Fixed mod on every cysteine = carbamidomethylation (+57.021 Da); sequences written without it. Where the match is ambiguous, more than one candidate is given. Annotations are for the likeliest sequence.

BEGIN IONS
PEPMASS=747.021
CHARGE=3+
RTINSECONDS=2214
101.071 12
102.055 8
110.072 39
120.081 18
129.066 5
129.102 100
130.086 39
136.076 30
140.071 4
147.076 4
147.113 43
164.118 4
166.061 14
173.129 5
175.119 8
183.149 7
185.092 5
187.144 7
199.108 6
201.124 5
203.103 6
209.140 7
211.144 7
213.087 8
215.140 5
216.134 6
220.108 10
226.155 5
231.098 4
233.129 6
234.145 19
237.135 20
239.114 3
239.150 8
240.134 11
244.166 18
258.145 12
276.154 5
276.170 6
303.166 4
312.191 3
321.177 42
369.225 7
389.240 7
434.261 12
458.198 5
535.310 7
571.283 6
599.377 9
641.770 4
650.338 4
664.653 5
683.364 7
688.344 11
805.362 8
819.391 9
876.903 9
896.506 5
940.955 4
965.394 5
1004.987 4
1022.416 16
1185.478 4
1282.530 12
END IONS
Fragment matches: immonium Q 101.07, immonium E 102.06, immonium F 120.08, immonium Y 136.08, y1 175.12, a2 203.10, b2-H2O 213.09, b2 231.10, y12(2+) 688.34, y14(2+) 819.39, y15(2+) 876.90, y16(2+) 940.96, y17(2+) 1004.99
Proposed peptides:
1. TEQKDFDGRSEFAYGSFVR [fairly high, 90%]
Monoisotopic mass: 2238.0342 Da | Backbone bonds with an ion: 6 of 18 | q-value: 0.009 | Protein's organism: Mycobacterium tuberculosis | Neutral mass: 2238.041 Da | Residues whose order the peaks leave open: T1-E2, F6-D7, G8-V18
Looks chimeric with: NTQNLLQM[Oxidation]PYGCGEQNMAR, 3+, precursor 747.67. Ions: b4 458.20, b5 571.28, y7 805.36, y8 965.39, y9 1022.42, y10 1185.48, y11 1282.53

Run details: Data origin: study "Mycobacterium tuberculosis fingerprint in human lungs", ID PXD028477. Species in the dataset: Homo sapiens and Mycobacterium tuberculosis H37Rv. Proteins were proteolysed with trypsin. The spectra were recorded on Q Exactive HF-X.